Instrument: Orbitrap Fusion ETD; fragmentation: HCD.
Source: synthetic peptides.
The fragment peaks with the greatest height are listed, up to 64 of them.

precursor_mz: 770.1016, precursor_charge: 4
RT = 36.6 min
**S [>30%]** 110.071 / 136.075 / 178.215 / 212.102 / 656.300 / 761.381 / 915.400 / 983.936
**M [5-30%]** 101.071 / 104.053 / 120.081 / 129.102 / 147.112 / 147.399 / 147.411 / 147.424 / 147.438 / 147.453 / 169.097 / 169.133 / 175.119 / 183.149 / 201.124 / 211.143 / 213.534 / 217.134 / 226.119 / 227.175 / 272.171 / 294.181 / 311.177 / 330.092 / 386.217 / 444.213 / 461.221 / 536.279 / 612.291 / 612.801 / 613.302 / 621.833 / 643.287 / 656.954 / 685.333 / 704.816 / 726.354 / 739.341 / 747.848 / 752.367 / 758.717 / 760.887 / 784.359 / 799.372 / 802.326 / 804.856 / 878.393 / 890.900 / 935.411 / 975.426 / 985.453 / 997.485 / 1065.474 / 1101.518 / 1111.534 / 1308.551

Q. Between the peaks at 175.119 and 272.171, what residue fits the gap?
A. The gap equals 97.052 and corresponds to proline (P), which has a residue mass of 97.053.

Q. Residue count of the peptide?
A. Length: 26 residues.

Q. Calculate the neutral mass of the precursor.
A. Computed: 3076.377 Da. Method: (m/z − 1.00728) × 4.

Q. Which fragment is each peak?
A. y16^2 983.94, b8 915.40, y16^3 656.30, imm(Y) 136.08, imm(H) 110.07, int PN 212.10, y16-17^2 975.43, imm(F) 120.08, y8 1065.47, b7 784.36, y6 799.37, y14^2 878.39, y10 1308.55, y13^2 804.86, b10 1111.53, y15^2 935.41, a2 183.15, y12^2 747.85, y2 272.17, y1 175.12, int PVP 294.18, b13-18^2 726.35, imm(M) 104.05, y5 685.33, b2 211.14, imm(Q) 101.07

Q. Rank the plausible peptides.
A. LPHSEGYMPVPNFNSVDQHENSYYPR, 99%